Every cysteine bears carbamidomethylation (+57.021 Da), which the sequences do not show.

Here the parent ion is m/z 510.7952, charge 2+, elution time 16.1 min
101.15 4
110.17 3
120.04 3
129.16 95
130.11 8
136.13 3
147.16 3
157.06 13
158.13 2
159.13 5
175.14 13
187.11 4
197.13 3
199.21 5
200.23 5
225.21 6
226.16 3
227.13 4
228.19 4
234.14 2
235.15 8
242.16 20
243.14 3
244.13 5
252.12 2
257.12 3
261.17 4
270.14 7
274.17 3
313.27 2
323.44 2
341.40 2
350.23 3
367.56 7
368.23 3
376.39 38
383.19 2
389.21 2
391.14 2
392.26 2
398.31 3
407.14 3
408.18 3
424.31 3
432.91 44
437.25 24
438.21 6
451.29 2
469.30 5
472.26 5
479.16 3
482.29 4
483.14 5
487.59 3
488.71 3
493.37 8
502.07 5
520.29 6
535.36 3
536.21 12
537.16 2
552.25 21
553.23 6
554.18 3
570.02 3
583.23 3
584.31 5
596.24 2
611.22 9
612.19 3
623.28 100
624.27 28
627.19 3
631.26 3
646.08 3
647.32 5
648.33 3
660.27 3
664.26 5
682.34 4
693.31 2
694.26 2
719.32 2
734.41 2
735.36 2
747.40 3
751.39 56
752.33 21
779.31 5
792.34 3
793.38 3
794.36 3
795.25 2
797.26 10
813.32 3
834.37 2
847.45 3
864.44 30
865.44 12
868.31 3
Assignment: GVLKADYVR (very high, 99%)
Mods: none
Formula: C46H77N13O13
Monoisotopic mass: 1019.5764 Da
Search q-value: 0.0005
Protein: Myosin regulatory light chain 2, ventricular/cardiac muscle isoform (MYL2, P10916)
Peak labels:
a2+ 129.16
immonium Y 136.13
b2+ 157.06
y1+ 175.14
a3+ 242.16
b3-H2O+ 252.12
y2-NH3+ 257.12
b3+ 270.14
y2+ 274.17
y6++ 376.39
b4+ 398.31
y7++ 432.91
y3+ 437.25
y3+ 13C 438.21
b5-H2O+ 451.29
b5+ 469.30
y4+ 552.25
y4+ 13C 553.23
b6+ 584.31
y5+ 623.28
y5+ 13C 624.27
b7+ 747.40
y6+ 751.39
y6+ 13C 752.33
y7-NH3+ 847.45
y7+ 864.44
y7+ 13C 865.44

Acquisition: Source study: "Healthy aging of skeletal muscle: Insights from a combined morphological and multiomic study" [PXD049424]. organism=Homo sapiens. The sample: material: skeletal muscle biopsy; clinical group: healthy (no neuromuscular disorder); extract: whole tissue protein lysate, tryptic digest. The proteins were cleaved with trypsin. Tandem mass spectra were obtained on Orbitrap Fusion Lumos by means of HCD fragmentation. Fragment masses are of low resolution, good to about 0.5 m/z.